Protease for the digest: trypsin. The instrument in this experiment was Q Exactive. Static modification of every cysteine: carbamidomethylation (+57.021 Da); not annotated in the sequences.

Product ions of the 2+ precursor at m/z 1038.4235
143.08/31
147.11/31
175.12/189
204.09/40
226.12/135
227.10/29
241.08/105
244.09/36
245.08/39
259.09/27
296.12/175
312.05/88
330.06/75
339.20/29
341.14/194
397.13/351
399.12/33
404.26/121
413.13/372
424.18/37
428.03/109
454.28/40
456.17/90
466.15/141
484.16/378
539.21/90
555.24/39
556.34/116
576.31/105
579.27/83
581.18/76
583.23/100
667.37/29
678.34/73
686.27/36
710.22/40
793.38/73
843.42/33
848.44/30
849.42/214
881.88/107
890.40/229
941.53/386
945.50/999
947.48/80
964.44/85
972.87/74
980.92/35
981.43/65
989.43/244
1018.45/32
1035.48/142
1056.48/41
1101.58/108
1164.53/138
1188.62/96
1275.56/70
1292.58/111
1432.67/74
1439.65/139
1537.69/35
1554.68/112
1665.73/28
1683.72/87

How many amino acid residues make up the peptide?
The peptide is 17 residues long.

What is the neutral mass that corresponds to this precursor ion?
Multiplying (m/z − 1.00728) by 2 gives a neutral mass of 2074.832 Da.

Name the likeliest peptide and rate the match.
S[Phospho]EPQDFQEADSWGDTKR
ID confidence: 0.99
Alternative assignments: none

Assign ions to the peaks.
  175.12 y1
  296.12 b3-H3PO4
  341.14 internal-PQD
  404.26 y3
  424.18 b4-H3PO4
  539.21 b5-H3PO4
  576.31 y5
  686.27 b6-H3PO4
  849.42 y7
  881.88 y15-NH3++
  890.40 y15++
  964.44 y8
  989.43 parent-H3PO4++
  1018.45 y9-NH3
  1035.48 y9
  1164.53 y10
  1275.56 y11-NH3
  1292.58 y11
  1439.65 y12
  1554.68 y13
  1665.73 y14-NH3